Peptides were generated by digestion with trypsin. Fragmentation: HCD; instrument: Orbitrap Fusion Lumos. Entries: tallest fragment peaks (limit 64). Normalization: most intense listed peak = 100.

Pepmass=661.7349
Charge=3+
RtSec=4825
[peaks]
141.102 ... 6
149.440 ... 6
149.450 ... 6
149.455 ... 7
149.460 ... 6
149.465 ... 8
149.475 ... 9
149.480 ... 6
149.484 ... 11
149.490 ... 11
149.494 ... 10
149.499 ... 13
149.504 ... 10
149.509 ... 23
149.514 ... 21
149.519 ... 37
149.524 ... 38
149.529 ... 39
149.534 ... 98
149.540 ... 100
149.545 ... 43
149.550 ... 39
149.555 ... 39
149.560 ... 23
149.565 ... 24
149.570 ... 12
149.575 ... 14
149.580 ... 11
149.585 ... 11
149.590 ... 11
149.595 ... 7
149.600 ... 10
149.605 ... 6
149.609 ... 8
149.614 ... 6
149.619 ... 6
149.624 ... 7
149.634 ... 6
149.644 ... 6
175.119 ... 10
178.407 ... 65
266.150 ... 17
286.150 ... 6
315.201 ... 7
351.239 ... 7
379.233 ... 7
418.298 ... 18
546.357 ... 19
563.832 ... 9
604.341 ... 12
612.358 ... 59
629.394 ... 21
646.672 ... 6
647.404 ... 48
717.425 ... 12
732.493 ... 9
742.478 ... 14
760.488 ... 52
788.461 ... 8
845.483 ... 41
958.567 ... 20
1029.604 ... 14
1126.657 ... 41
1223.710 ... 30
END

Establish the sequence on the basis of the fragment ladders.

The neutral mass calculated from the precursor m/z 661.7349 and charge 3+ is 1982.183 Da.

In the y series, reading runs from the C-terminus and begins at water plus a proton (19.018):
y1 175.119: +156.101 = R
y ion 604.341: +429.222 = an unassigned stretch
y ion 717.425: +113.084 = L/I
y ion 788.461: +71.036 = A
y ion 845.483: +57.022 = G
y ion 958.567: +113.084 = L/I
y ion 1029.604: +71.037 = A
y ion 1126.657: +97.053 = P
y ion 1223.710: +97.053 = P
From the final y ion to the whole peptide (MH+): 759.48 = an unassigned stretch

b ions read from the N-terminal end; the starting point is a proton (1.007):
b1 418.298: +417.291 = L/I with the terminal +304.21
b2 546.357: +128.059 = Q
b3 647.404: +101.047 = T
b4 760.488: +113.084 = L/I

Putting the steps together: (tmtpro)-LQTLPPALGAL[429.222]R. This is not a full sequence. Leu and Ile weigh the same, so both are written L.

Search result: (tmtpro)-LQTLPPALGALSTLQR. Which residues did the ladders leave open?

STLQ weighs 429.222, for the gap of 429.222.
Peptide mass: 1982.185 Da (calculated).

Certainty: near certain
Marked peaks:
m/z 175.119: y1+ +R
m/z 604.341: y5+
m/z 717.425: y6+ +L
m/z 788.461: y7+ +A
m/z 845.483: y8+ +G
m/z 958.567: y9+ +L
m/z 1029.604: y10+ +A
m/z 1126.657: y11+ +P
m/z 563.832: y11++
m/z 1223.710: y12+ +P
m/z 612.358: y12++
m/z 418.298: b1+ +(tmtpro)-L
m/z 546.357: b2+ +Q
m/z 647.404: b3+ +T
m/z 760.488: b4+ +L
m/z 286.150: y2-NH3+
m/z 629.394: b3-H2O+
m/z 742.478: b4-H2O+
m/z 732.493: a4+
m/z 266.150: int(PPA)
m/z 379.233: int(LPPA)